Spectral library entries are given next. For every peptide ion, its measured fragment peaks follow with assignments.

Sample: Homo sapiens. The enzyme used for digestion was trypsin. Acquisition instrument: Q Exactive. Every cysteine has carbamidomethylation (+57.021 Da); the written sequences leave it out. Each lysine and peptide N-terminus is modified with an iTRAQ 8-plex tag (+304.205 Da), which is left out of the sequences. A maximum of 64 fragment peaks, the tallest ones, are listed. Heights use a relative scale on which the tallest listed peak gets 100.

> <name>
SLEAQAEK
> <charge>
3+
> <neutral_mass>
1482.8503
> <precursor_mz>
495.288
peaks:
  101.071 15% (imm. Q)
  102.055 31% (imm. E)
  129.066 6%
  130.050 4%
  139.087 5%
  141.093 12%
  143.100 19%
  145.100 14%
  145.110 12%
  147.109 12%
  149.116 4%
  153.108 8%
  155.081 16%
  160.087 6%
  161.110 5%
  162.094 6%
  163.098 6%
  163.111 7%
  173.092 9% (int EA-28)
  175.119 9%
  183.076 14% (int EA-18)
  188.110 4%
  200.103 21% (int AQ)
  201.088 5% (int EA)
  201.183 42%
  203.184 20%
  205.190 7%
  219.192 26%
  221.194 16%
  223.201 4%
  243.134 4% (int LE)
  258.144 4%
  274.188 7%
  305.209 14% (tag ion)
  317.687 6% (y3-17^2)
  344.163 6%
  362.228 4%
  370.240 7%
  374.230 39%
  381.224 6% (y4-18^2)
  392.241 42% (b1)
  418.294 11%
  446.263 17%
  451.315 53% (y1)
  477.330 12% (a2)
  487.316 17% (b2-18)
  505.326 41% (b2)
  546.354 4%
  562.347 12% (y2-18)
  573.300 4%
  579.364 5%
  580.358 23% (y2)
  587.312 5%
  606.373 11% (a3)
  616.360 5% (b3-18)
  633.369 5%
  634.368 100% (b3)
  651.394 27% (y3)
  686.382 10%
  705.405 20% (b4)
  722.432 5%
  762.427 7% (y4-17)
  833.466 11% (b5)
  1054.001 6%
Confidence: 99%

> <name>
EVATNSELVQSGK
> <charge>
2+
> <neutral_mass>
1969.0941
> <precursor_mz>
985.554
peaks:
  139.087 3%
  141.093 10%
  143.101 6%
  143.110 33%
  145.100 42%
  145.110 8%
  147.109 10%
  149.116 3%
  159.104 5%
  160.088 7%
  161.111 2%
  162.094 11%
  163.098 14%
  163.111 20%
  175.119 2%
  188.111 3%
  188.151 6%
  201.183 85%
  203.184 13%
  205.190 11%
  219.194 43%
  221.195 6%
  223.200 5%
  233.133 3%
  290.152 3%
  304.228 3%
  305.211 14% (tag ion)
  308.163 2%
  376.246 3%
  377.187 6%
  404.278 2%
  406.261 10% (a1)
  418.297 2%
  433.257 8%
  434.255 100% (b1)
  451.318 19% (y1)
  487.232 6%
  488.220 3%
  505.249 3%
  505.329 13% (a2)
  508.339 11% (y2)
  533.323 38% (b2)
  548.367 5%
  595.371 18% (y3)
  604.360 25% (b3)
  687.399 6% (b4-18)
  705.415 11% (b4)
  723.431 14% (y4)
  801.438 3% (b5-18)
  819.448 11% (b5)
  822.502 11% (y5)
  906.484 6% (b6)
  935.584 6% (y6)
  1017.527 3%
  1035.526 19% (b7)
  1148.608 13% (b8)
  1151.649 3% (y8)
  1206.686 2%
  1247.677 7% (b9)
  1437.774 6% (y11)
  1536.845 3% (y12)
  1648.861 2%
  1665.880 8%
  1827.998 2%
Confidence: 99%

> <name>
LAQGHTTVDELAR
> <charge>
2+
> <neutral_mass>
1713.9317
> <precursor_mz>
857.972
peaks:
  110.072 35% (imm. H)
  138.055 11%
  139.087 17%
  141.093 32%
  143.100 47%
  145.100 53%
  145.110 18%
  147.109 34%
  149.116 13%
  158.081 8%
  158.092 10% (y1-17)
  159.104 18%
  160.088 38%
  161.111 13%
  162.095 46%
  163.098 78%
  163.111 24%
  171.076 10%
  175.119 71% (y1)
  201.183 100%
  202.184 9%
  203.184 45%
  205.190 20%
  219.193 48%
  221.195 19%
  223.200 8%
  304.226 15%
  305.208 35%
  323.219 15%
  359.241 14% (y3)
  362.231 18%
  374.233 13%
  390.298 18% (a1)
  392.241 8%
  418.293 80% (b1)
  451.315 15%
  488.282 57% (y4)
  489.337 23% (b2)
  558.805 18%
  617.386 11% (b3)
  624.322 22%
  674.407 8% (b4)
  679.368 9%
  681.346 18%
  717.725 22%
  718.062 32%
  718.397 9%
  794.430 14%
  809.992 52%
  904.469 16% (y8)
  922.491 17%
  923.986 14%
  1041.524 10% (y9)
  1045.554 9%
  1076.577 9%
  1098.553 18% (y10)
  1116.601 24%
  1120.460 9%
  1201.699 15%
  1209.582 10% (y11-17)
  1226.613 13% (y11)
  1297.647 30% (y12)
  1314.770 12%
  1410.732 31%
Confidence: 99%

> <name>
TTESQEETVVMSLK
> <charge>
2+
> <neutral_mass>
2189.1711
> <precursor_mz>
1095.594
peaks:
  138.055 11%
  139.087 18%
  141.093 23%
  141.103 12%
  143.100 45%
  145.100 27%
  145.110 25%
  147.109 32%
  149.117 13%
  157.097 8%
  159.104 10%
  160.089 10%
  161.110 14%
  162.094 11%
  163.111 10%
  175.119 15%
  188.110 7%
  201.183 100%
  203.184 37%
  205.190 28%
  219.193 51%
  221.194 19%
  223.201 14%
  226.118 8%
  251.142 8%
  259.092 8%
  304.229 9%
  305.210 28% (tag ion)
  362.231 16%
  388.247 33%
  404.279 36%
  406.257 25% (b1)
  418.293 9%
  434.252 15%
  451.315 67% (y1)
  471.284 6%
  489.297 7% (b2-18)
  490.745 6%
  507.304 11% (b2)
  548.294 12%
  564.401 15% (y2)
  596.785 6%
  605.793 8%
  608.354 8% (a3)
  618.329 8%
  636.348 33% (b3)
  647.368 12%
  651.434 24% (y3)
  705.370 7% (b4-18)
  723.380 11% (b4)
  782.474 20% (y4)
  833.428 6% (b5-18)
  851.441 20% (b5)
  881.541 16% (y5)
  980.462 19%
  1109.524 16% (b7)
  1192.560 21% (b8-18)
  1210.550 16%
  1211.578 9%
  1291.636 11% (b9-18)
  1309.645 16% (b9)
  1408.718 17% (b10)
  1412.782 16%
  1885.968 16%
Confidence: 99%